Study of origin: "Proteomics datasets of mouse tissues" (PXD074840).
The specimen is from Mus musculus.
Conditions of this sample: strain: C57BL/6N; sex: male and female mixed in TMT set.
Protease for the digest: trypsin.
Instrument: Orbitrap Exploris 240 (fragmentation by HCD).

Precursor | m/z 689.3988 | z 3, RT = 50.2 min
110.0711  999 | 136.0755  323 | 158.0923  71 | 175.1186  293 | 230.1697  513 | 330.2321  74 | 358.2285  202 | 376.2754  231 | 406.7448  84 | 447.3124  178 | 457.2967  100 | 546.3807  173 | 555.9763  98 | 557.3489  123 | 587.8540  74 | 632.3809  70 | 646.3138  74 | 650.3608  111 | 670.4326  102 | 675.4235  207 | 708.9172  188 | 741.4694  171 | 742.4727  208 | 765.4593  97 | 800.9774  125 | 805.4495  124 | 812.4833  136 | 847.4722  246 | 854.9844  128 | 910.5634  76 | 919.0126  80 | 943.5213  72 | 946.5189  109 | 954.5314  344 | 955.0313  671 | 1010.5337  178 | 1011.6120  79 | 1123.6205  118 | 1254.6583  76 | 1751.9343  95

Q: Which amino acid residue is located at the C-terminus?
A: The residue is arginine (R).

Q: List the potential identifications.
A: [+229.1629]-QVAGTMK[+229.1629]LELAQYR (0.99)

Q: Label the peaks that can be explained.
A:
y1: 175.1186
y5: 650.3608
y12 2+: 805.4495
y13 2+: 854.9844
b1: 358.2285
b2: 457.2967
b7 2+: 587.8540
b9 2+: 708.9172
b10 2+: 765.4593
b11 2+: 800.9774
y1-NH3: 158.0923
a1: 330.2321
immonium Y: 136.0755
cleaved tag: 230.1697